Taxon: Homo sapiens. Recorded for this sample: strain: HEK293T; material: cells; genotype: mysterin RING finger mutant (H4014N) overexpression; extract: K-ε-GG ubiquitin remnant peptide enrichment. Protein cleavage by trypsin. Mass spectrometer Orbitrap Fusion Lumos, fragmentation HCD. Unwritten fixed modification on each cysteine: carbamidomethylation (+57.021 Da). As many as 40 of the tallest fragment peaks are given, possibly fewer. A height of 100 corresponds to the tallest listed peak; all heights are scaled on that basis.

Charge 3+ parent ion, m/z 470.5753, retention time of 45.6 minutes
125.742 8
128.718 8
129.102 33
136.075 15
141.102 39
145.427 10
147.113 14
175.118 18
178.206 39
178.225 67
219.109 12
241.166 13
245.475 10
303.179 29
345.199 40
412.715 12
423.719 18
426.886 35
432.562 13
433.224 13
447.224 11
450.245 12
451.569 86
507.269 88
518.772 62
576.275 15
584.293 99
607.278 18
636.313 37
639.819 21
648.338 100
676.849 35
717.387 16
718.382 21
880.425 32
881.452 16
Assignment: K(+114.04)MRPFEGFQR
Reliability: confident, 99%
Calculated mass: 1408.7034 Da | Precursor error: +0.5 ppm | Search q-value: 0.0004 | Protein: Heterogeneous nuclear ribonucleoprotein U-like protein 1 (HNRNPUL1, Q9BUJ2) | Location: 517-526 | Species: Homo sapiens | Precursor neutral mass: 1408.704 Da
Fragment annotation:
y1	175.12
y2	303.18
y3-NH3	433.22
y3	450.25
y4	507.27
y8^2+	518.77
y9^2+	584.29
y5	636.31
y7	880.43